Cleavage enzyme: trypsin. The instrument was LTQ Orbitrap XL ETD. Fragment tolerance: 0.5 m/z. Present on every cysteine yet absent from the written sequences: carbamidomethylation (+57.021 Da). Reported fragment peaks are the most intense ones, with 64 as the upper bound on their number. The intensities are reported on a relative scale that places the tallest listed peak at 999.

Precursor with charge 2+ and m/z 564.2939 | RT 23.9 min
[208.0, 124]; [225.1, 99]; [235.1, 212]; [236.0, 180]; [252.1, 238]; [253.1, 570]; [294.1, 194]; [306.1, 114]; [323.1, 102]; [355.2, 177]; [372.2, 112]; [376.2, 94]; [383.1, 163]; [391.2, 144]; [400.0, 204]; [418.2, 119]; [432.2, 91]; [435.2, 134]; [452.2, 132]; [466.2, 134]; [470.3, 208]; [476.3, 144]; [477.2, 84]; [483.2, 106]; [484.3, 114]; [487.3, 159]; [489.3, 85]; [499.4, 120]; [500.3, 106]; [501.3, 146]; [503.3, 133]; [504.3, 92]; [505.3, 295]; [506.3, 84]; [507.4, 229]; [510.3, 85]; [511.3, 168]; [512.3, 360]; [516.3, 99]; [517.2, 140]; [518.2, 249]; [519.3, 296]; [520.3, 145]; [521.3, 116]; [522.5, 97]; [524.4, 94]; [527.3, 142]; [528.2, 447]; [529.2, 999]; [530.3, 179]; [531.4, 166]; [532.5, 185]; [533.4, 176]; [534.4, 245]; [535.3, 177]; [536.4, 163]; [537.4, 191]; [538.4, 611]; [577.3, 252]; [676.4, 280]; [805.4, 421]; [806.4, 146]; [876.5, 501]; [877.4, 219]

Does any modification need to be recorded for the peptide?
No, none to report.

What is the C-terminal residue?
It is arginine (R).

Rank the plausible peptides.
NHAEVTVTTR
Match confidence: 99%

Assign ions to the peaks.
235.1 b_2-NH3, 252.1 b_2, 306.1 b_3-NH3, 323.1 b_3, 435.2 b_4-NH3, 452.2 b_4, 476.3 y_4, 507.4 y_9^2, 577.3 y_5, 676.4 y_6, 805.4 y_7, 806.4 y_7 M+1, 876.5 y_8, 877.4 y_8 M+1

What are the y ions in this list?
y4, y5, y6, y7, y8 and y9.